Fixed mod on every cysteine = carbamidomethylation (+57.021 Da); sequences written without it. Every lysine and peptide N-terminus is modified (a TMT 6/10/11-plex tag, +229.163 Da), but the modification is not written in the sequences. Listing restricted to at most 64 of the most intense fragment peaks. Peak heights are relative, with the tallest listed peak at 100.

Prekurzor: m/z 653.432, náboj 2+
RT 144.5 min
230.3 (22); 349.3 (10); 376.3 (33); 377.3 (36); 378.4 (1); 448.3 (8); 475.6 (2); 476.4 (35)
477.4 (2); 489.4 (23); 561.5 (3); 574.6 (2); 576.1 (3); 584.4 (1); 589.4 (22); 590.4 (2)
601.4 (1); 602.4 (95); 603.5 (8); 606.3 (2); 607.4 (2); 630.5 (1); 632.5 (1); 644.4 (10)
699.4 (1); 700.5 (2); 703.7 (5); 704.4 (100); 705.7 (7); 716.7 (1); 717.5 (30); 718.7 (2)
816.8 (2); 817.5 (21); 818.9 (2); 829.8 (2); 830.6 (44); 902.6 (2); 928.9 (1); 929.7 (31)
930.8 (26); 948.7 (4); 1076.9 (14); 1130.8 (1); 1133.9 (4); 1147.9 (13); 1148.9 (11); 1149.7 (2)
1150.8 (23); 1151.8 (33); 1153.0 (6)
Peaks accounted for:
376.3,y1 +K
489.4,y2 +L
602.4,y3 +L
717.5,y4 +D
830.6,y5 +L
929.7,y6 +V
377.3,b1 +F
476.4,b2 +V
589.4,b3 +L
704.4,b4 +D
817.5,b5 +L
349.3,a1
448.3,a2
561.5,a3
644.4,prec-H2O 2+
378.4,b1 iso1
477.4,b2 iso1
590.4,b3 iso1
603.5,y3 iso1
Top hit: FVLDLLK [secure, 99%]
Modified residues: only the fixed ones | Elemental formula: C58[13C]8H110N10[15N]2O14 | Calculated mass: 1304.8474 Da | Protein match: 60S ribosomal protein L17 (PAPYR_9560, A0ABQ8UDM6) | Precursor neutral mass: 1304.849 Da

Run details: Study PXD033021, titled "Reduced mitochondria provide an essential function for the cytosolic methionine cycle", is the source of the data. The sample was sourced from Paratrimastix pyriformis. Conditions of this sample: material: cells; tmt channels: differential centrifugation subcellular fractions (LOPIT). Peptides were generated by digestion with trypsin. Run on Orbitrap Fusion, fragmented with CID. Fragment masses are of low resolution, good to about 0.5 m/z.